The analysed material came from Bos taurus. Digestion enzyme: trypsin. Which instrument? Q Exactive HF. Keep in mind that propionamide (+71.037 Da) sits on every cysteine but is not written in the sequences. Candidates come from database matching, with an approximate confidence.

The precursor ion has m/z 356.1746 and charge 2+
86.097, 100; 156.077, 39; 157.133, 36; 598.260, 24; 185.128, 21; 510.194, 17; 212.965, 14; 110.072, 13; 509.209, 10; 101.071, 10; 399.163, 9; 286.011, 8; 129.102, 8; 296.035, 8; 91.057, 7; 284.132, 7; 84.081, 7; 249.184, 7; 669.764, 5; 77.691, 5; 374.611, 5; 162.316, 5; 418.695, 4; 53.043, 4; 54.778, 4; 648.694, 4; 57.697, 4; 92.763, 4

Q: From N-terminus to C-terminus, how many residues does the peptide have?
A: 7 residues.

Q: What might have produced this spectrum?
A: LAQDGAH (0.98)

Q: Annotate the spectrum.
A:
156.077 y1
284.132 y3
399.163 y4
598.260 y6
185.128 b2
509.209 y5-18
510.194 y5-17
157.133 a2
86.097 immonium L/I
101.071 immonium Q
110.072 immonium H

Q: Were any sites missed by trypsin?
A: None present.

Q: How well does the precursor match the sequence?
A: Referenced to the computed m/z of 356.1747, the error is -0.1 ppm.

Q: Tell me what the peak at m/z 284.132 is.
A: It is y3 at m/z 284.132: the last 3 residues (GAH), charge 1+.